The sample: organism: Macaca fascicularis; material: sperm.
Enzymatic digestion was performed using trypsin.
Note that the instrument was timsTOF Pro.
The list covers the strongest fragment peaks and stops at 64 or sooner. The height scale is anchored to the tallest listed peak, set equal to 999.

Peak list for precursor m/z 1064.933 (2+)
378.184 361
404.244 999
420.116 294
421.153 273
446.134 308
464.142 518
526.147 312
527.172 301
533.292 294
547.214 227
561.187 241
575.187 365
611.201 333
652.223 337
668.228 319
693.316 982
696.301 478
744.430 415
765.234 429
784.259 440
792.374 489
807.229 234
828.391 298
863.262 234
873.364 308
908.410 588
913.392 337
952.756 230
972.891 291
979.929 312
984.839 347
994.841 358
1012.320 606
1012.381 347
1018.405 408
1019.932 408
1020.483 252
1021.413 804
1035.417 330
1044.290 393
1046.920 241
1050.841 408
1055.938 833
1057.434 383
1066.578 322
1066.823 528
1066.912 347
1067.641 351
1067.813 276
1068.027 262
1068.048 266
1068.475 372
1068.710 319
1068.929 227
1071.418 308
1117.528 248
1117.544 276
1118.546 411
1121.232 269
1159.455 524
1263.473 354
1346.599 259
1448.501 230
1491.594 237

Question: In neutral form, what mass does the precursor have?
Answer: From (m/z − 1.00728) × 2 we get 2127.851 Da.

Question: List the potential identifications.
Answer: STN[+0.9840]C[+57.0215]FGDNDPIDVC[+57.0215]EIGSK (very strong, 98%)

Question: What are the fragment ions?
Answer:
404.244  y4
446.134  b4-H2O
464.142  b4
533.292  y5
611.201  b5
668.228  b6
693.316  y6
765.234  b7-H2O
792.374  y7
913.392  y16++
1012.320  b9
1020.483  y9
1021.413  y18++
1055.938  p-H2O++
1117.544  y10
1346.599  y12